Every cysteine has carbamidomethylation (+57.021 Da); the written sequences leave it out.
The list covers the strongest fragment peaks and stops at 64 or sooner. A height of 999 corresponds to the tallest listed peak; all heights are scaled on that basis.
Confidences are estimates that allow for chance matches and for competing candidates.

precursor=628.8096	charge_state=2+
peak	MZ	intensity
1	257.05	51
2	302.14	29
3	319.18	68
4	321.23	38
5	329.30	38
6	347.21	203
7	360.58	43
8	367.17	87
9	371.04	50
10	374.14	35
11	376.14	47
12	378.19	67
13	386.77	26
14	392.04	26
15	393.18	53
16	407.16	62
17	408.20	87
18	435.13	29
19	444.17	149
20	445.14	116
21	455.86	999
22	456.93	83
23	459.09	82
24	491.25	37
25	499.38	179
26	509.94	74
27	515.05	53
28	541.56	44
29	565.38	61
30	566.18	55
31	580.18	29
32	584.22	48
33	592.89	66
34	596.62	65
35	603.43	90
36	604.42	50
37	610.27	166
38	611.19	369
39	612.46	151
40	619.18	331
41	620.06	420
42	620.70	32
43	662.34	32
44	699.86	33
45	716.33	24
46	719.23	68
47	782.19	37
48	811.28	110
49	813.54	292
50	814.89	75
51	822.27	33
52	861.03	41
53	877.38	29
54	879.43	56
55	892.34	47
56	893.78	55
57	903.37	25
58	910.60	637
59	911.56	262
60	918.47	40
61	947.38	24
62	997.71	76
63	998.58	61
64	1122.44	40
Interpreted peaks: 319.18 = a4+, 321.23 = y3+, 329.30 = b4-H2O+, 347.21 = b4+, 378.19 = y4+, 444.17 = b5+, 455.86 = y9++, 491.25 = y5+, 499.38 = y10++, 610.27 = a7+, 619.18 = y6+, 620.06 = prec-H2O++, 716.33 = y7+, 813.54 = y8+, 879.43 = b9+, 910.60 = y9+, 911.56 = y9+ isotope, 918.47 = b10-H2O+, 997.71 = y10+, 998.58 = y10+ isotope
Top hit: GSDSPPPQLGSSK (prob. 0.99)
Modifications: none; Explained intensity: 60%; Source protein: Guanosine nucleotide diphosphate dissociation inhibitor (KP509_05G086400, A0A8T2UNJ2); Protein positions: 57-69; Protein's organism: Ceratopteris richardii

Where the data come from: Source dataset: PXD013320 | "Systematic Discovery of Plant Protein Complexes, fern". The sample under study is from Ceratopteris richardii. Sample details: run type: fraction series; material: frond extract; extract: native extract, size exclusion chromatography. The proteins underwent trypsin digestion. Instrument: Orbitrap Fusion. Fragment masses are of low resolution, good to about 0.5 m/z.